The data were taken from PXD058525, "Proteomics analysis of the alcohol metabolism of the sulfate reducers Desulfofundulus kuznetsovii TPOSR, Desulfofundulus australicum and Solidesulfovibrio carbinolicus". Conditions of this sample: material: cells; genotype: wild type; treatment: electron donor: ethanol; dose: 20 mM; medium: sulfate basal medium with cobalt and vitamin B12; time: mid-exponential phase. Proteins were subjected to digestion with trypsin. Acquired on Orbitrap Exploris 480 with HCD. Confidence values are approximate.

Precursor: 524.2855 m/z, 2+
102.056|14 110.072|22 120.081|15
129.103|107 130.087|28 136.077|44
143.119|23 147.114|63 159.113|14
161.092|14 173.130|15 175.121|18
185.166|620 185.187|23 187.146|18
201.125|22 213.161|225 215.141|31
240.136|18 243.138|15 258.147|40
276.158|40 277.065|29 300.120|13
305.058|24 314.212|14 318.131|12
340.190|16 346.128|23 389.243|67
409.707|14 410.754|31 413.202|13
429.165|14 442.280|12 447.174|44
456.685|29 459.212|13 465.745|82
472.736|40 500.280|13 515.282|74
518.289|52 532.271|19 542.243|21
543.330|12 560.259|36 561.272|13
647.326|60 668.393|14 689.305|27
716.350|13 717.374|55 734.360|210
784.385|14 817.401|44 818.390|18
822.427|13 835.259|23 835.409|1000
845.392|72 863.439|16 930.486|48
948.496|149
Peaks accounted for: immonium E (102.056) | y1-H2O (129.103) | y1-NH3 (130.087) | y1 (147.114) | a2 (185.166) | int. LT-CO (187.146) | b2 (213.161) | int. LT (215.141) | int. EL (243.138) | y2-H2O (258.147) | y2 (276.158) | int. TSE-H2O (300.120) | b3 (314.212) | int. TSE (318.131) | int. SEE (346.128) | y3 (389.243) | int. TSEE (447.174) | int. SEEL (459.212) | y8-H2O(2+) (465.745) | y4-H2O (500.280) | p-H2O(2+) (515.282) | y4 (518.289) | y5 (647.326) | y6-H2O (716.350) | y6 (734.360) | y7-H2O (817.401) | y7-NH3 (818.390) | y7 (835.409) | y8-H2O (930.486) | y8 (948.496)
Ranking: {"VLTSEELEK": "99%"}
Mods: none
Molecular formula: C45H78N10O18
Mass error: +6.6 ppm
Bonds covered: 8 of 8
Neutral mass: 1046.556 Da
Residues the ladder does not order: none